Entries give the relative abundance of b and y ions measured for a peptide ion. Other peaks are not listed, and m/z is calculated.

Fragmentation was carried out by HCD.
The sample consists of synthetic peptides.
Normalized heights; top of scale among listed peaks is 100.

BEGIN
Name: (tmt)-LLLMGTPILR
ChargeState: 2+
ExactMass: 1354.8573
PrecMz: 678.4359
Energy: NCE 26
m/e | norm. int. (%) | Annotation
656.409 | 100 | y6
343.254 | 72 | b1
1013.618 | 67 | y9
175.119 | 54 | y1
569.422 | 53 | b3
456.338 | 51 | b2
787.449 | 51 | y7
900.534 | 51 | y8
858.532 | 43 | b6
1181.753 | 37 | b9
700.463 | 28 | b4
1068.669 | 22 | b8
498.340 | 12 | y4
757.484 | 10 | b5
599.388 | 5 | y5
END

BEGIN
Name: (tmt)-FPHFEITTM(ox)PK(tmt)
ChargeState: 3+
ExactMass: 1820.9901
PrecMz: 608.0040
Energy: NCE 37
m/e | norm. int. (%) | Annotation
444.234 | 100 | b5++
473.328 | 100 | y2
306.179 | 68 | b3++
611.350 | 46 | b3
377.239 | 30 | b1
379.713 | 29 | b4++
376.276 | 19 | y1
500.776 | 15 | b6++
887.461 | 11 | b5
474.291 | 10 | b2
620.364 | 7 | y3
237.168 | 6 | y2++
721.412 | 6 | y4
822.459 | 6 | y5
310.686 | 2 | y3++
551.300 | 2 | b7++
935.543 | 2 | y6
601.824 | 1 | b8++
END

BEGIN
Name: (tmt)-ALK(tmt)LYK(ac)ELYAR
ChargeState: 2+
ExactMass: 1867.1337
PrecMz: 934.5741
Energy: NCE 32
m/e | norm. int. (%) | Annotation
730.468 | 100 | b8++
673.926 | 96 | b7++
175.119 | 73 | y1
522.303 | 69 | y4
812.000 | 55 | b9++
771.549 | 54 | b3
847.518 | 48 | b10++
301.207 | 47 | b1
784.474 | 47 | y10++
1097.599 | 33 | y8
1346.845 | 31 | b7
609.405 | 26 | b6++
414.291 | 25 | b2
884.633 | 24 | b4
984.515 | 23 | y7
821.452 | 17 | y6
1047.697 | 17 | b5
409.219 | 15 | y3
1217.802 | 15 | b6
1459.929 | 15 | b8
651.346 | 14 | y5
727.932 | 14 | y9++
246.156 | 13 | y2
1567.941 | 13 | y10
1694.029 | 12 | b10
1454.857 | 11 | y9
END